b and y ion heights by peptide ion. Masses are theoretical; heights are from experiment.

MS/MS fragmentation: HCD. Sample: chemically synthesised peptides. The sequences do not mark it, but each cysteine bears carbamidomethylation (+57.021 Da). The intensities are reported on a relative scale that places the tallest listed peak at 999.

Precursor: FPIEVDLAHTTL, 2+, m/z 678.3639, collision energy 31
132.102 213 y1;
245.128 935 b2;
358.213 148 b3;
471.256 589 y4;
487.255 433 b4;
511.769 372 b9²⁺;
542.293 239 y5;
562.293 290 b10²⁺;
604.830 684 y11²⁺;
612.817 144 b11²⁺;
655.377 202 y6;
701.350 202 b6;
770.404 476 y7;
869.473 410 y8;
885.472 310 b8;
998.515 999 y9;
1022.531 154 b9;
1111.599 739 y10;
1208.652 200 y11

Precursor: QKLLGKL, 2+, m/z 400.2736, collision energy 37
132.102 481 y1;
257.161 70 b2;
260.197 574 y2;
317.218 999 y3;
334.726 189 b6²⁺;
370.245 156 b3;
430.302 504 y4;
483.329 16 b4;
540.350 94 b5;
543.386 204 y5;
668.445 111 b6;
671.481 33 y6

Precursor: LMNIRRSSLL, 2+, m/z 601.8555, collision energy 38
132.102 193 y1;
245.132 107 b2;
245.186 41 y2;
359.175 75 b3;
536.308 86 b9²⁺;
545.313 999 y9²⁺;
575.351 46 y5

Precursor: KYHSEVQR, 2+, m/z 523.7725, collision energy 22
175.119 139 y1;
292.166 150 b2;
378.193 495 y6²⁺;
459.725 999 y7²⁺;
618.321 231 y5;
755.379 492 y6;
918.443 590 y7

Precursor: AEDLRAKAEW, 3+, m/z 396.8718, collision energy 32
201.087 598 b2;
205.097 999 y1;
334.140 46 y2;
380.709 46 y6²⁺;
392.719 318 b7²⁺;
428.238 175 b8²⁺;
437.251 861 y7²⁺;
494.764 459 y8²⁺;
533.272 38 y4;
559.285 494 y9²⁺;
585.299 118 b5;
604.309 52 y5;
760.410 74 y6;
784.431 735 b7;
873.494 57 y7;
988.521 44 y8

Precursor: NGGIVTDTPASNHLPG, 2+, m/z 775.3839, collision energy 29
172.072 370 b2;
173.092 330 y2;
229.093 999 b3;
342.177 639 b4;
423.235 41 y4;
441.246 80 b5;
542.293 30 b6;
758.368 60 b8;
792.400 282 y8;
893.448 182 y9;
1008.474 185 y10;
1109.522 358 y11;
1208.591 401 y12;
1377.676 95 b14;
1378.696 39 y14

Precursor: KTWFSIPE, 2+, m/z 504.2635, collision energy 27
148.060 19 y1;
230.150 6 b2;
245.113 999 y2;
325.668 2 b5²⁺;
358.197 24 y3;
416.229 8 b3;
430.737 2 b7²⁺;
445.229 2 y4;
563.298 23 b4;
592.298 1 y5;
650.330 33 b5;
763.414 313 b6;
860.466 3 b7

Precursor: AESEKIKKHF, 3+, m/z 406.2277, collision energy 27
166.086 60 y1;
201.087 171 b2;
303.145 133 y2;
400.761 92 y6²⁺;
508.798 999 y8²⁺;
559.335 56 y4;
573.319 357 y9²⁺;
672.419 60 y5

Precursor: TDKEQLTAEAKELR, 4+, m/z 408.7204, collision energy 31
173.092 369 b3²⁺;
175.119 316 y1;
209.126 6 y3²⁺;
217.082 101 b2;
237.613 13 b4²⁺;
273.174 124 y4²⁺;
288.203 573 y2;
301.643 31 b5²⁺;
306.507 28 y8³⁺;
308.692 548 y5²⁺;
345.177 59 b3;
358.185 37 b6²⁺;
373.214 142 y6²⁺;
408.732 727 y7²⁺;
417.246 627 y3;
459.256 999 y8²⁺;
472.600 258 y12³⁺;
474.219 84 b4;
510.942 355 y13³⁺;
515.798 233 y9²⁺;
545.341 363 y4;
579.828 71 y10²⁺;
602.278 137 b5;
616.378 560 y5;
644.349 159 y11²⁺;
715.362 35 b6;
745.420 333 y6;
816.457 185 y7;
917.505 132 y8;
1030.589 44 y9

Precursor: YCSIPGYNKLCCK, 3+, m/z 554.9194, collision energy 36
147.113 114 y1;
307.143 182 y2;
324.101 151 b2;
411.133 62 b3;
411.702 20 y6²⁺;
467.174 246 y3;
493.233 48 y7²⁺;
521.744 106 y8²⁺;
570.270 999 y9²⁺;
580.258 220 y4;
626.812 17 y10²⁺;
670.328 18 y11²⁺;
708.353 143 y5;
822.396 150 y6;
985.459 83 y7;
1042.481 189 y8;
1139.534 446 y9

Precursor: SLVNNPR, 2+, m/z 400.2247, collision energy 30
175.119 45 y1;
201.123 251 b2;
272.172 83 y2;
300.167 11 y5²⁺;
300.192 10 b3;
356.709 5 y6²⁺;
386.215 83 y3;
500.258 521 y4;
599.326 999 y5;
712.410 15 y6

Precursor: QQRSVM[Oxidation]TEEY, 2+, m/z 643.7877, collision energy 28
182.081 543 y1;
257.124 40 b2;
311.124 233 y2;
373.684 137 b6²⁺;
413.226 79 b3;
424.208 180 b7²⁺;
440.166 39 y3;
488.729 373 b8²⁺;
500.258 58 b4;
541.214 73 y4;
553.251 380 b9²⁺;
599.326 270 b5;
688.249 36 y5;
746.361 594 b6;
847.409 253 b7;
976.452 999 b8;
1030.451 110 y8;
1105.494 320 b9;
1158.510 27 y9

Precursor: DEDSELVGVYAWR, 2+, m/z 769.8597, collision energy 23
175.119 39 y1;
245.077 67 b2;
360.104 89 b3;
361.198 69 y2;
432.235 99 y3;
447.136 52 b4;
576.178 135 b5;
595.299 357 y4;
647.825 10 y11²⁺;
689.262 256 b6;
694.367 92 y5;
751.389 999 y6;
788.331 266 b7;
845.352 82 b8;
850.457 437 y7;
944.421 122 b9;
963.541 269 y8;
1092.584 90 y9;
1107.484 26 b10;
1178.521 20 b11;
1179.616 65 y10;
1294.643 71 y11

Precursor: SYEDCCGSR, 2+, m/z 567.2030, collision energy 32
175.119 41 y1;
251.103 318 b2;
262.151 33 y2;
319.172 141 y3;
320.121 33 y5²⁺;
377.634 6 y6²⁺;
380.145 27 b3;
442.155 5 y7²⁺;
479.203 155 y4;
495.172 16 b4;
523.687 37 y8²⁺;
639.234 334 y5;
655.203 4 b5;
754.261 585 y6;
883.303 999 y7;
1046.367 13 y8